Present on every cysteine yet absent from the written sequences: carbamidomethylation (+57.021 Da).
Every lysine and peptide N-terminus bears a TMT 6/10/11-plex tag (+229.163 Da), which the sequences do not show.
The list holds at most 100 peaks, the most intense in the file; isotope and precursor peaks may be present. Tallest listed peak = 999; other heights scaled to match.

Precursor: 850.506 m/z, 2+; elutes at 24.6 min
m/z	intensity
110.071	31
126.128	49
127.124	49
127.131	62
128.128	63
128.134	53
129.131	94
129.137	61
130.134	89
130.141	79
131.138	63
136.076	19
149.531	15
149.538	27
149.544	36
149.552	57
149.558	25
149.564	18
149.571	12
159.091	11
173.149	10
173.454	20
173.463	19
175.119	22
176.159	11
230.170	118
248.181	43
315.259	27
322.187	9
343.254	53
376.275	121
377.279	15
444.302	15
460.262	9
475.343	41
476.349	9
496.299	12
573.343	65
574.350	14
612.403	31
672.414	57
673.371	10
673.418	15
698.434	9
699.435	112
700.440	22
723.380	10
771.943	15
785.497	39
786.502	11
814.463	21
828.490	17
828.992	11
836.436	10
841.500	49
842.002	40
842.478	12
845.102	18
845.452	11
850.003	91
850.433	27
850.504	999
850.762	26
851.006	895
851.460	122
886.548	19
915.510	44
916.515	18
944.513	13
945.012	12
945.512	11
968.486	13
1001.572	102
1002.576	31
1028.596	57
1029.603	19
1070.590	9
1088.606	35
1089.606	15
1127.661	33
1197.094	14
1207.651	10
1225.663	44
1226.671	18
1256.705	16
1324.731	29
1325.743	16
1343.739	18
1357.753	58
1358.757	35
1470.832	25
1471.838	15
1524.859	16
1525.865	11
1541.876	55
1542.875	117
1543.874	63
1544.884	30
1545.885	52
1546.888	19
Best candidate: LTEVLTDSHVK (very high, 99%)
Monoisotopic mass: 1698.9922 Da
Share of listed intensity explained: 77%
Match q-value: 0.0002
Source protein: Stalled ribosome sensor GCN1 (GCN1, Q92616)
Taxon: Homo sapiens
Neutral mass: 1698.997 Da
Order not shown by the fragments: none
Ions assigned:
Imm-H 110.071
reporter 126.128
reporter 127.124
reporter 127.131
reporter 128.128
reporter 128.134
reporter 129.131
reporter 129.137
reporter 130.134
reporter 130.141
reporter 131.138
cleaved tag 230.170
a1 315.259
b1 343.254
y1 376.275
y1 isotope 377.279
b2 444.302
y2 475.343
y2 isotope 476.349
b3 573.343
b3 isotope 574.350
y3 612.403
b4 672.414
b4 isotope 673.418
y4 699.435
y4 isotope 700.440
b5 785.497
b5 isotope 786.502
y5 814.463
p-H2O++ 841.500
p-H2O++ isotope 842.002
p++ 850.504
p++ isotope 851.006
b6 886.548
y6 915.510
y6 isotope 916.515
b7 1001.572
b7 isotope 1002.576
y7 1028.596
y7 isotope 1029.603
b8-H2O 1070.590
b8 1088.606
b8 isotope 1089.606
y8 1127.661
b9-H2O 1207.651
b9 1225.663
b9 isotope 1226.671
y9 1256.705
b10 1324.731
b10 isotope 1325.743
y10 1357.753
y10 isotope 1358.757

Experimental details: Species of origin: Homo sapiens. Conditions of this sample: material: sperm from semen; clinical group: normal. The peptides come from proteins digested with trypsin. Tandem mass spectra were obtained on Orbitrap Fusion by means of HCD fragmentation.